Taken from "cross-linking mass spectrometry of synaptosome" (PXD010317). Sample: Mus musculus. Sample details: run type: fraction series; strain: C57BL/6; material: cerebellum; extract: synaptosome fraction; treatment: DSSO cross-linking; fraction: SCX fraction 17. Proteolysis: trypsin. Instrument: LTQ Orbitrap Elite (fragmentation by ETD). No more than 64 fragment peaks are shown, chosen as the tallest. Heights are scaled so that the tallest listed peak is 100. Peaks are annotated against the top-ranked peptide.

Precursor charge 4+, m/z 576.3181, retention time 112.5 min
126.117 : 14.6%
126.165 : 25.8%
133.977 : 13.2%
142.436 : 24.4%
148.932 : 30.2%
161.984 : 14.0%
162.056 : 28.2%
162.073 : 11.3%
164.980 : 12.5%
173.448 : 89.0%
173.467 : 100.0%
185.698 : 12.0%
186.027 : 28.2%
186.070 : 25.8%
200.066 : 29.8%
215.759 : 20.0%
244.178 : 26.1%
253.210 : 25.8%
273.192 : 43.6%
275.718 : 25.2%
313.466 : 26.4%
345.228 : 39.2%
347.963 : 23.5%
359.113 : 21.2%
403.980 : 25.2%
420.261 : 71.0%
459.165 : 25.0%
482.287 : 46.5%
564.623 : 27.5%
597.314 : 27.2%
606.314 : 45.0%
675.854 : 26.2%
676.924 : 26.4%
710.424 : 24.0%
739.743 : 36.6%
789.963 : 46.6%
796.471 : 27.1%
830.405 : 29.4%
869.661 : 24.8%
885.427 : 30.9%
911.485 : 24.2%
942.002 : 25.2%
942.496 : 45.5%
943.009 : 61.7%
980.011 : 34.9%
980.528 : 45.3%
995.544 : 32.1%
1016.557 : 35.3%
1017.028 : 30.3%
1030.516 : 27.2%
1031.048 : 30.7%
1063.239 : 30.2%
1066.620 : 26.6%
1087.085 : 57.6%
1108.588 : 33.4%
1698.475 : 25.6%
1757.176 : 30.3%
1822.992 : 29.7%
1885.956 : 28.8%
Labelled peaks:
* 244.178 = z2 +LK
* 345.228 = z3 +T
* 482.287 = z4 +H
* 597.314 = z5 +D
* 606.314 = z11(2+)
* 942.496 = z17(2+)
* 273.192 = c3 +ALA
* 420.261 = c4 +F
* 710.424 = c13(2+)
* 911.485 = c17(2+)
* 980.011 = c18(2+) +H
* 1087.085 = c20(2+) +TL
* 885.427 = z8+H
Leading candidate: ALAFHPIEPVLITASEDHTLK
Estimated probability: 90%
Elemental formula: C106H168N26O31
Precursor mass error: +2.8 ppm
Explained intensity: 27%
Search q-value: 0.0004
Precursor neutral mass: 2301.243 Da
Order not shown by the fragments: A1-A3, H5-V10, L11-T13, A14-E16